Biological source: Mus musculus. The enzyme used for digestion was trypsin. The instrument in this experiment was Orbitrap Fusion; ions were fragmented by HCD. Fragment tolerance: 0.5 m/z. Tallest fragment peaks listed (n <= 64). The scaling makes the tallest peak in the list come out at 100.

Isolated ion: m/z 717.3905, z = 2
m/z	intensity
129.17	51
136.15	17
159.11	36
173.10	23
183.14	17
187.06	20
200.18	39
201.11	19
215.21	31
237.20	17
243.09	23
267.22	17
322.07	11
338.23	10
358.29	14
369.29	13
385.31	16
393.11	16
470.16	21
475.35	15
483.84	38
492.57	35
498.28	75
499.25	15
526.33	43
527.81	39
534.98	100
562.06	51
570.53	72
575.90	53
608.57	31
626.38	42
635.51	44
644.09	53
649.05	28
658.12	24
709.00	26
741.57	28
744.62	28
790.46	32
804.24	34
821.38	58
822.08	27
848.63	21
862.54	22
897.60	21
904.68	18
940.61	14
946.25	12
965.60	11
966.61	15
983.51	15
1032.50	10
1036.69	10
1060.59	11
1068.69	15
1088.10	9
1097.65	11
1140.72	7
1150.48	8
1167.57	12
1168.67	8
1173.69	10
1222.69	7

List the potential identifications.
RDILKENNIAFT
Certainty: very strong

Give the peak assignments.
129.17 -> a1, 267.22 -> y2, 338.23 -> y3, 385.31 -> b3, 470.16 -> a4, 492.57 -> b8 2+, 498.28 -> b4, 499.25 -> b4 isotope, 626.38 -> b5, 965.60 -> b8-H2O, 966.61 -> b8-NH3, 983.51 -> b8, 1032.50 -> y9-NH3, 1150.48 -> b10-NH3, 1167.57 -> b10, 1168.67 -> b10 isotope

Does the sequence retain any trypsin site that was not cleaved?
2 (after R1 and K5).

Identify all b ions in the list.
b3, b4, b5, b8 and b10.

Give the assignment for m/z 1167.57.
The identity of the m/z 1167.57 peak is b10: the first 10 residues (RDILKENNIA), charge 1+.

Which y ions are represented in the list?
y2 and y3.